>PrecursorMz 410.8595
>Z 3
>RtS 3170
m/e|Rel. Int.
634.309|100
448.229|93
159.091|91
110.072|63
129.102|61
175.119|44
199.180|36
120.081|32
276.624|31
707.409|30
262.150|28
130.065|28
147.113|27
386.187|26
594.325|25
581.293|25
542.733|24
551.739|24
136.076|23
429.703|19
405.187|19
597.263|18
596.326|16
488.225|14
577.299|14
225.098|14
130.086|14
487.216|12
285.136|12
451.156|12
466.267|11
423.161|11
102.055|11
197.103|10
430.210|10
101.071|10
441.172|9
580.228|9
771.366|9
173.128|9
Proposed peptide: KEDSHWWSR
Match probability: 99%
Modifications: none; Mass error: -0.9 ppm; Matched intensity: 56%; Source protein: Mitochondrial inner membrane m-AAA protease component AFG3L2 (Afg3l2, Q8JZQ2); Position in protein: 121-129; Organism: Mus musculus; Precursor neutral mass: 1229.557 Da
Ions assigned: y1 (175.119), y2 (262.150), y3 (448.229), y4 (634.309), y5 (771.366), y5^2 (386.187), y6^2 (429.703), y7^2 (487.216), y8^2 (551.739), b5 (597.263), y8-H2O^2 (542.733), p-NH3^3 (405.187), int SH-CO (197.103), int SH (225.098), imm E (102.055), imm H (110.072), imm W (159.091)

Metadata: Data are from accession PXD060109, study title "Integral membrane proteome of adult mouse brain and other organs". The sample originates from Mus musculus. Sample conditions: genotype: wild type; material: intestine; extract: integral membrane fraction (carbonate-extracted); time: adult. Proteolysis: trypsin.